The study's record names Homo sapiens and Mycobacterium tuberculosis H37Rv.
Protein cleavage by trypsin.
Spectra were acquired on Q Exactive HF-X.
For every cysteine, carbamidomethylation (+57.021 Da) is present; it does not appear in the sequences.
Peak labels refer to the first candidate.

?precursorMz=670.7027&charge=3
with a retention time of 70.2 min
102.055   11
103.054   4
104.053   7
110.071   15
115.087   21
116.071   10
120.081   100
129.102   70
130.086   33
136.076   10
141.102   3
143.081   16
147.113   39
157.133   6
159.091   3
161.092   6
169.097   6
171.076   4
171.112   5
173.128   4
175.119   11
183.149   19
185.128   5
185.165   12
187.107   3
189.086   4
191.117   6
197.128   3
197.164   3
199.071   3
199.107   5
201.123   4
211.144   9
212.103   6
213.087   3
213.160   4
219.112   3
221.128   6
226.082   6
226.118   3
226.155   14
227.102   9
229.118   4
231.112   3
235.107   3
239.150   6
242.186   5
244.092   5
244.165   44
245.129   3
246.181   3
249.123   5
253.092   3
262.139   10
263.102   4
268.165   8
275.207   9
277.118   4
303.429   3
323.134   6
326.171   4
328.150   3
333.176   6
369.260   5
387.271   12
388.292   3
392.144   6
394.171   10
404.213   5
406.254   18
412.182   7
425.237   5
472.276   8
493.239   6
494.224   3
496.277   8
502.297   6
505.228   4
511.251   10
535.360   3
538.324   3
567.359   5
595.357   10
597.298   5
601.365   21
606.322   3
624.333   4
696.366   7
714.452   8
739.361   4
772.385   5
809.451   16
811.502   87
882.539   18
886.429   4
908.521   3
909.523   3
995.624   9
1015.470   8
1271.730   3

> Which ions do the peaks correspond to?
175.119 y1+, 387.271 y3+, 502.297 y4+, 601.365 y5+, 714.452 y6+, 811.502 y7+, 406.254 y7++, 882.539 y8+, 995.624 y9+, 1271.730 y11+, 244.092 b2+, 412.182 b4+, 511.251 b5+, 624.333 b6+, 739.361 b7+, 886.429 b8+, 1015.470 b9+, 369.260 y3-H2O+, 226.082 b2-H2O+, 323.134 b3-H2O+, 394.171 b4-H2O+, 493.239 b5-H2O+, 494.224 b5-NH3+, 606.322 b6-H2O+, 102.055 a1+, 268.165 internal PAV, 392.144 internal DFE, 425.237 internal PIVD, 496.277 internal PAVID, 505.228 internal IDFE, 538.324 internal PIVDL, 120.081 immonium F

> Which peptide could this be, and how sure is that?
ENPAVIDFELAPIVDLVR
Estimated confidence: 0.99

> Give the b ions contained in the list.
b2, b4, b5, b6, b7, b8 and b9.

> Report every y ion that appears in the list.
y1, y3, y4, y5, y6, y7, y8, y9 and y11.

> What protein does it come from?
Complement component C6 (C6, P13671, Homo sapiens), residues 478 to 495.